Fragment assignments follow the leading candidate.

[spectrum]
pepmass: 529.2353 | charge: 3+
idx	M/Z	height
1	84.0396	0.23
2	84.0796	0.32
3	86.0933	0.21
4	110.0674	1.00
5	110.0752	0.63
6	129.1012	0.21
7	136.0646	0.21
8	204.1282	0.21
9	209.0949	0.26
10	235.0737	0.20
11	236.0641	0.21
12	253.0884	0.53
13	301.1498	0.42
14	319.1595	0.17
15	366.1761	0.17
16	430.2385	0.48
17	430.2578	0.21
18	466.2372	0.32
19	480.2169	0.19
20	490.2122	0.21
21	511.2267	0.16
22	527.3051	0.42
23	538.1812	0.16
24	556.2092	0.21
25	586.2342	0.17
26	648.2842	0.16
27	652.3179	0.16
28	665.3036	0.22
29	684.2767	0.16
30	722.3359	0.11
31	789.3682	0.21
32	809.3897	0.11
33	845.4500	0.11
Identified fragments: H immonium (110.0752) | y3-H2O (301.1498) | y3 (319.1595) | y4 (466.2372) | b5 (556.2092) | b6 (684.2767) | y7 (789.3682)
Candidates, best first:
  DHTSDQLHADFDGK, probability 90%
Mass error: +2.3 ppm | Matched intensity: 24% | Precursor neutral mass: 1584.684 Da

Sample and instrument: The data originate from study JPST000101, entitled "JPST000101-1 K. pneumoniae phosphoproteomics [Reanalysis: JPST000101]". Species: Klebsiella pneumoniae. Proteins were proteolysed with trypsin. Run on TripleTOF 5600.